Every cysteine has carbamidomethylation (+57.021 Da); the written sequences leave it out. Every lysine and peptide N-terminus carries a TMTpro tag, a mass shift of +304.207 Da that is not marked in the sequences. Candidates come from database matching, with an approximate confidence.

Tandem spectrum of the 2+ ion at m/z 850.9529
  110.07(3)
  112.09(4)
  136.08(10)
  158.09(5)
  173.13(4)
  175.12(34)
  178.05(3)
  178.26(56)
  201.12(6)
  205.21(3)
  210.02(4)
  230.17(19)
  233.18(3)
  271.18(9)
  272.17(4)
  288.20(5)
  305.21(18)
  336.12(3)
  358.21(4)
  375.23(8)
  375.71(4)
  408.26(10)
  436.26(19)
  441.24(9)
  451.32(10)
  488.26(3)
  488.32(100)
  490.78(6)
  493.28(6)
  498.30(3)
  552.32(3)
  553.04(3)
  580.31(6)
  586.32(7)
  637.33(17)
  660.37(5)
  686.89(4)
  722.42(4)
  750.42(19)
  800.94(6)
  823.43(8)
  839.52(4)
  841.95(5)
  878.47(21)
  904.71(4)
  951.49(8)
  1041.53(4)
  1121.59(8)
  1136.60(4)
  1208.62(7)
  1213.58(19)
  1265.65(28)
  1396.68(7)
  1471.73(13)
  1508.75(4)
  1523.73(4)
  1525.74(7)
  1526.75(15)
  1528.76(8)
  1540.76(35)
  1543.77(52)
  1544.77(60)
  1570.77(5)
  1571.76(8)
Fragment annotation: y1 (175.12), y2 (288.20), y3 (375.23), y4 (488.32), y6 (660.37), y7 (823.43), y8 (951.49), y10 (1121.59), y11 (1208.62), y12 (1265.65), b1 (436.26), b2 (493.28), b3 (580.31), b4 (637.33), b5 (750.42), b6 (878.47), b7 (1041.53), b9 (1213.58), y1-NH3 (158.09), y2-NH3 (271.18), y3-NH3 (358.21), y5-NH3 (586.32), b11-NH3 (1396.68), a1 (408.26), a3 (552.32), a5 (722.42), precursor-H2O^2 (841.95), internal-IS-CO (173.13), internal-IS (201.12), internal-YGD (336.12), imm R-NH3 (112.09), imm Y (136.08), tag ion (305.21)
Sequences that fit:
1) MGSGIQYGDISLR	very high, 99%
Elemental formula: C67[13C]7H122N18[15N]2O23S
Precursor mass error: +1.4 ppm
Protein: Ras-related protein Rab-4B (Rab4b, Q91ZR1)
Measured neutral mass: 1699.891 Da
Residues the ladder does not order: G8-D9

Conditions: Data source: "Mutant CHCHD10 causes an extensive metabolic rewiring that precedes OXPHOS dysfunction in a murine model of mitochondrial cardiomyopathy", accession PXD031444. The sample is from Mus musculus. The sample: material: heart. Protease used: trypsin. MS instrument: Orbitrap Fusion Lumos | fragmentation: HCD.